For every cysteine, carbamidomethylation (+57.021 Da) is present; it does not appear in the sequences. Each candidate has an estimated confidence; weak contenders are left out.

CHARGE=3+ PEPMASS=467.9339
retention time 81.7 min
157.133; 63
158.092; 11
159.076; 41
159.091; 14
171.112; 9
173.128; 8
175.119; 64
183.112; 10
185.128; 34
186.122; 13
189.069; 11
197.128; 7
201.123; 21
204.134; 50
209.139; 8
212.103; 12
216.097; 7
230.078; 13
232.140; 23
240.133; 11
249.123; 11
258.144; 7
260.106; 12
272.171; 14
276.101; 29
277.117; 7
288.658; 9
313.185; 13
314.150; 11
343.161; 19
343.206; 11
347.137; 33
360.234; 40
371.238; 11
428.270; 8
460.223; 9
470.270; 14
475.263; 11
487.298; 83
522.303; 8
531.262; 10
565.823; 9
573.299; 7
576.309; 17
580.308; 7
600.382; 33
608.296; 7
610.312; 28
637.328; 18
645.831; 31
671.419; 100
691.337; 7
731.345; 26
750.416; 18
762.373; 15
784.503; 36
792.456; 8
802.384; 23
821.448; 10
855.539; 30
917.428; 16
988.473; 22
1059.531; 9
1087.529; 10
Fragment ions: y1 +R (175.119), y4 +PSK (487.298), y5 +L (600.382), y6 +A (671.419), y7 +I (784.503), y8 +A (855.539), y8 2+ (428.270), y10 2+ +GM (522.303), y11 2+ +S (565.823), b2 +SA (159.076), y1-NH3 (158.092), y4-NH3 (470.270), internal LSG-H2O (240.133), internal LSG (258.144), internal GMA (260.106), internal SGM (276.101), internal PSK (313.185), internal SGMA (347.137)
Proposed sequence: SALSGMAIALPSKR 99%
PTMs: none; Chemical formula: C60H108N18O18S; Precursor mass error: -0.8 ppm; Intensity explained: 42%; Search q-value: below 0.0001; From protein: Uncharacterized protein YifB (comM, Q5LWE0); Taxon: Ruegeria pomeroyi; Order taken from the database: S1-A2, G5-M6, P11-K13

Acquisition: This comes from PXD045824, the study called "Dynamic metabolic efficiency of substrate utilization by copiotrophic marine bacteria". The study's record names Alteromonas macleodii and Ruegeria pomeroyi DSS-3. Conditions of this sample: strain: DSS-3; material: cells; medium: acetate. Proteins were proteolysed with trypsin. Measured on Orbitrap Fusion.